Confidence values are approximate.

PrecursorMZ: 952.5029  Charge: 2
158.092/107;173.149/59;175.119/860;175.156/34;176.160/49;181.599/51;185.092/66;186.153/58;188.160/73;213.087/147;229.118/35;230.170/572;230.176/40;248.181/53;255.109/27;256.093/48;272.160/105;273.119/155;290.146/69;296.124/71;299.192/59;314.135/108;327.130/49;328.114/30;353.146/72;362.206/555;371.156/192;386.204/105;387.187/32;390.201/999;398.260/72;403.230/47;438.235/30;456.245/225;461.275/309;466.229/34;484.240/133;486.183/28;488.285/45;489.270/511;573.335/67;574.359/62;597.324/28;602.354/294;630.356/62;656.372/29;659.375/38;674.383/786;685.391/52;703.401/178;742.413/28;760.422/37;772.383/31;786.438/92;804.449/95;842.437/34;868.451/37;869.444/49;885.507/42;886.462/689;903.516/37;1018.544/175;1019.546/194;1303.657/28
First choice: (tmt)-C(cam)VLTTVDPDTGIIDR
Match confidence: 99%
PTMs: a TMT 6/10/11-plex tag on the N-terminus and carbamidomethylation on C1 | Elemental formula: C78[13C]4H139N20[15N]O28S | Calculated mass: 1902.9924 Da | Precursor mass error: -0.6 ppm | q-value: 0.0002 | Protein match: Mitochondrial amidoxime reducing component 2 (Mtarc2, O88994)
Peak identities: {"390.201": "b(1)", "175.119": "y(1)", "674.383": "y(6)", "886.462": "y(8)", "230.170": "cleaved tag", "362.206": "a(1)", "489.270": "b(2)", "461.275": "a(2)", "602.354": "b(3)", "1019.546": "b(7) isotope", "371.156": "int PDTG", "703.401": "b(4)", "1018.544": "b(7)", "273.119": "y(2)-NH3", "213.087": "int DP", "484.240": "int PDTGI", "314.135": "int PDT", "158.092": "y(1)-NH3", "386.204": "y(3)-NH3", "272.160": "int TGI", "804.449": "b(5)", "786.438": "b(5)-H2O", "296.124": "int PDT-H2O", "290.146": "y(2)", "573.335": "y(5)", "185.092": "int DP-CO", "574.359": "a(3)", "685.391": "b(4)-H2O", "869.444": "y(8)-NH3", "403.230": "y(3)", "885.507": "b(6)-H2O", "868.451": "y(8)-H2O", "903.516": "b(6)", "229.118": "int ID", "387.187": "int DTGI", "772.383": "y(7)-NH3", "328.114": "int DPD", "656.372": "y(6)-H2O", "597.324": "int PDTGII"}

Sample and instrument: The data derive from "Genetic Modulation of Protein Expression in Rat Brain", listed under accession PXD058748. Biological source: Rattus norvegicus. Sample details: material: whole brain. The protease here was trypsin. Setup: Orbitrap Fusion, HCD.